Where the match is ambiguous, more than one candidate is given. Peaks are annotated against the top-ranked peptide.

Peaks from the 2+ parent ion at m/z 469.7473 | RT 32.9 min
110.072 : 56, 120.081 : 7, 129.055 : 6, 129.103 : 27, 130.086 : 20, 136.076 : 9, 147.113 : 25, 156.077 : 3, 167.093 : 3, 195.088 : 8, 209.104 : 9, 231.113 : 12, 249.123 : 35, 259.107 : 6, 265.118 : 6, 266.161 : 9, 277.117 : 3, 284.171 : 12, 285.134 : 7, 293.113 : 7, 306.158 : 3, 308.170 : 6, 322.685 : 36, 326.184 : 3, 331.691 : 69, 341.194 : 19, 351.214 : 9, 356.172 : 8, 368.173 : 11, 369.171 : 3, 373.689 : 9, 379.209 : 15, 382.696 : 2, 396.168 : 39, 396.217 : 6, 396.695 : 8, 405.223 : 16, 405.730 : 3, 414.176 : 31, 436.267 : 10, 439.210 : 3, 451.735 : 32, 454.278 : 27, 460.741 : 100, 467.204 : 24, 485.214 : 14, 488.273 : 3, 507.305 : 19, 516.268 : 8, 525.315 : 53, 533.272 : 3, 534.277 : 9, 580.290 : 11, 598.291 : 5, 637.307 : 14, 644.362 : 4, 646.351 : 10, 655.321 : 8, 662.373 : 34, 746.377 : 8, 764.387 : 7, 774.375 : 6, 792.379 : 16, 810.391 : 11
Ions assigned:
y_1 +K: 147.113
y_2 +H: 284.171
y_3 +G: 341.194
y_4 +L: 454.278
y_5 +A: 525.315
y_6 +H: 662.373
y_6²⁺: 331.691
y_7²⁺ +F: 405.223
b_2 +EF: 277.117
b_3 +H: 414.176
b_4 +A: 485.214
b_5 +L: 598.291
b_6 +G: 655.321
b_7 +H: 792.379
b_7²⁺: 396.695
y_1-H2O: 129.103
y_1-NH3: 130.086
y_2-H2O: 266.161
y_4-H2O: 436.267
b_2-H2O: 259.107
b_3-H2O: 396.168
b_4-H2O: 467.204
b_5-H2O: 580.290
b_6-H2O: 637.307
b_7-H2O: 774.375
a_2: 249.123
a_7: 764.387
parent-H2O²⁺: 460.741
internal GH-CO: 167.093
internal GH: 195.088
internal HA: 209.104
internal FH: 285.134
internal LGH: 308.170
internal FHA: 356.172
internal HALG: 379.209
imm H: 110.072
imm F: 120.081
Proposed peptide: EFHALGHK (confidence 0.99)
Mods: none
Chemical formula: C43H63N13O11
Theoretical neutral mass: 937.4770 Da
Error: +3.2 ppm
Explained intensity: 76%
Backbone bonds with an ion: 7 of 7
Protein match: Apoptosis-inducing factor 3 (AIFM3, Q96NN9)
Neutral mass: 937.480 Da

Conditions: Sample source (organism): Homo sapiens. Precursors were fragmented using HCD.